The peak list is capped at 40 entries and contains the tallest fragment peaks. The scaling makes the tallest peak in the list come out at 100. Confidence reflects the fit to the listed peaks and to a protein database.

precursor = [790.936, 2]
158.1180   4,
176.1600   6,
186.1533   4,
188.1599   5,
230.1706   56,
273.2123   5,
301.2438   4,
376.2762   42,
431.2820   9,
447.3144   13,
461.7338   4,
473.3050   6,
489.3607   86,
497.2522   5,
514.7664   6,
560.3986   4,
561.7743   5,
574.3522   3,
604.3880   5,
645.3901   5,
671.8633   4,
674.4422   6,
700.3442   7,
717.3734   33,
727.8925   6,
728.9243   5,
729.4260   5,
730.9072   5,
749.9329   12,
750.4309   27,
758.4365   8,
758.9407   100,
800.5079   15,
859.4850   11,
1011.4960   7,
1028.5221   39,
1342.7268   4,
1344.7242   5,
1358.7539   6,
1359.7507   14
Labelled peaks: {"376.2762": "y1", "489.3607": "y2", "604.3880": "y3", "473.3050": "b2", "717.3734": "b4", "800.5079": "y5-CH4SO", "700.3442": "b4-NH3", "1028.5221": "b7-CH4SO", "574.3522": "a3", "758.9407": "precursor-CH4SO²⁺", "230.1706": "intact tag"}
Top hit: (tmt)-SREDM(ox)IDIK(tmt) (confidence 0.90)
Elemental formula: C61[13C]8H119N15[15N]2O22S | Theoretical neutral mass: 1579.8645 Da | Intensity explained: 66% | Protein: Ras-related protein Rab-6A (Rab6a, P35279)

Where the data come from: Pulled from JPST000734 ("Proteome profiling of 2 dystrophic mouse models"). Taxon: Mus musculus. Sample conditions: strain: C57BL/6 background; material: tibialis anterior muscle; health: mixed: healthy and Duchenne muscular dystrophy models; time: 16 weeks of age; multiplexed genotypes: wild type, mdx, mdx52 (3 mice each); fraction: IEF fraction 52. Enzyme used for proteolysis: trypsin. Acquisition details: instrument Q Exactive, fragmentation HCD.